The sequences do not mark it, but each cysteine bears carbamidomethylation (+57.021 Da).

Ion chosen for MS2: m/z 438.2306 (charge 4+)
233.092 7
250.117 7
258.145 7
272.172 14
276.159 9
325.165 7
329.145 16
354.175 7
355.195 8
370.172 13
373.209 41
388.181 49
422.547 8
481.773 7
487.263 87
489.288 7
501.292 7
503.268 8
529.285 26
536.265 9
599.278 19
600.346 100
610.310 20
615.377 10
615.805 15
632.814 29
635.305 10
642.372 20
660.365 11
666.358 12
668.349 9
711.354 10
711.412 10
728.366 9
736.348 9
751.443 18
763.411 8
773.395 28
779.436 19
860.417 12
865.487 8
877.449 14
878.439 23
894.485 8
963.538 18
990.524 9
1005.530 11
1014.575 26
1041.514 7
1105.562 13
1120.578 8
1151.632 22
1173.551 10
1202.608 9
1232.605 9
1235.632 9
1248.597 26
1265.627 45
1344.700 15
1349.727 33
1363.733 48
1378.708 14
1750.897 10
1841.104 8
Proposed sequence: SGKDPNHFRPAGLPEK
Confidence: probable
PTMs: none | Calculated mass: 1748.8958 Da | Matched intensity: 23% | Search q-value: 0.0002 | Protein match: Serum amyloid A-1 protein (SAA1, P0DJI8) | Position in protein: 106-121 | Protein's organism: Homo sapiens | Neutral mass: 1748.893 Da | Order not fixed by the main ion series: S1-D4, P5-N6, F8-R9, P10-G12, E15-K16
Matched peaks:
233.092 7 n/a
250.117 7 n/a
258.145 7 y2-18
272.172 14 n/a
276.159 9 y2
325.165 7 n/a
329.145 16 n/a
354.175 7 n/a
355.195 8 y3-18
370.172 13 b4-18
373.209 41 y3
388.181 49 b4
422.547 8 n/a
481.773 7 n/a
487.263 87 n/a
489.288 7 n/a
501.292 7 n/a
503.268 8 n/a
529.285 26 n/a
536.265 9 n/a
599.278 19 b6
600.346 100 n/a
610.310 20 n/a
615.377 10 n/a
615.805 15 n/a
632.814 29 b12^2+
635.305 10 n/a
642.372 20 n/a
660.365 11 n/a
666.358 12 n/a
668.349 9 n/a
711.354 10 n/a
711.412 10 y7
728.366 9 n/a
736.348 9 b7
751.443 18 n/a
763.411 8 n/a
773.395 28 n/a
779.436 19 n/a
860.417 12 n/a
865.487 8 n/a
877.449 14 n/a
878.439 23 n/a
894.485 8 n/a
963.538 18 n/a
990.524 9 n/a
1005.530 11 n/a
1014.575 26 y9
1041.514 7 n/a
1105.562 13 n/a
1120.578 8 n/a
1151.632 22 y10
1173.551 10 n/a
1202.608 9 n/a
1232.605 9 n/a
1235.632 9 n/a
1248.597 26 n/a
1265.627 45 n/a
1344.700 15 y12-18
1349.727 33 n/a
1363.733 48 n/a
1378.708 14 n/a
1750.897 10 n/a
1841.104 8 n/a

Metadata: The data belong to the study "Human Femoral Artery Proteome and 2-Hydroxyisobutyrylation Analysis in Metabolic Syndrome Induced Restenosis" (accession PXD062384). The sample was taken from Homo sapiens. Digestion enzyme: trypsin. The instrument used was timsTOF Pro. These are deconvoluted peaks, so an ion of higher charge, the precursor included, can appear at its 1+ m/z.